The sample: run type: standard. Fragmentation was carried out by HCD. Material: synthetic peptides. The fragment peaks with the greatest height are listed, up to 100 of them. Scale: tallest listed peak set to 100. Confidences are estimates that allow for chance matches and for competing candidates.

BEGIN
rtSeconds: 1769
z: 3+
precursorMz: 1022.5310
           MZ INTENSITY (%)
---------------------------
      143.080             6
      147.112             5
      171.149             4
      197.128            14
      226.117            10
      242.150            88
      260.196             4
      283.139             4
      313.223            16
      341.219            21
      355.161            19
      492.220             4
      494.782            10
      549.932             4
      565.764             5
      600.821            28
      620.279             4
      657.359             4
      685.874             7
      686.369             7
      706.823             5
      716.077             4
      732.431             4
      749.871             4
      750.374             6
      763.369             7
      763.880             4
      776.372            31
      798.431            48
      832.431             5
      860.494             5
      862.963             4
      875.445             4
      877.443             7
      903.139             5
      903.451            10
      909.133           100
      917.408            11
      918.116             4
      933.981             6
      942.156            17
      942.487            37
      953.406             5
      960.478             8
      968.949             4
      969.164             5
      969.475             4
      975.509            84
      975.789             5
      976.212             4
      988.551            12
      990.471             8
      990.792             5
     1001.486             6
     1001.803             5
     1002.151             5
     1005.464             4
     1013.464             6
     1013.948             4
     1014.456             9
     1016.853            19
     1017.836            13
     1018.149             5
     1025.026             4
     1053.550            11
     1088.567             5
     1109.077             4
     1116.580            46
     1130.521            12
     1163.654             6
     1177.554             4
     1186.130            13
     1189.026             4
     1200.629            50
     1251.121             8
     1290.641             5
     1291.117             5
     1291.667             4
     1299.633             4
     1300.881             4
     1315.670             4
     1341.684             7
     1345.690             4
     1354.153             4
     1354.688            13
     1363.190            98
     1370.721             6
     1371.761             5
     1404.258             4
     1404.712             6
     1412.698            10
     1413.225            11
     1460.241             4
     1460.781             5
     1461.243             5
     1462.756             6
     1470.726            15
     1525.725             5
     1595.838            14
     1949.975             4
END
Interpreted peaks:
147.112 y1
260.196 y2
732.431 y7
860.494 y8
988.551 y9
494.782 y9(2+)
1200.629 y11
600.821 y11(2+)
657.359 y12(2+)
1370.721 y13
685.874 y13(2+)
1595.838 y15
798.431 y15(2+)
862.963 y16(2+)
1949.975 y18
975.509 y18(2+)
1025.026 y19(2+)
1053.550 y20(2+)
1186.130 y22(2+)
1363.190 y25(2+)
1412.698 y26(2+)
143.080 b2
242.150 b3
341.219 b4
832.431 b8
960.478 b9
1116.580 b11
1341.684 b13
1470.726 b14
1460.241 b28(2+)
313.223 y3-18
1109.077 y21-17(2+)
1354.688 y25-17(2+)
942.487 b9-18
1315.670 b25-18(2+)
1016.853 precursor-17(3+)
197.128 int. VP
226.117 int. PQ
283.139 int. PQG
355.161 int. PQE
492.220 int. PQEH
620.279 int. PQEHQ
Rank 1: AAVVPQEHQGVPQEPQGLPDQQASRSALK
How sure: high
Modifications: none; Elemental formula: C131H213N41O44; Monoisotopic mass: 3064.5690 Da; Error: +0.7 ppm; Bonds covered: 18 of 28; Neutral mass: 3064.571 Da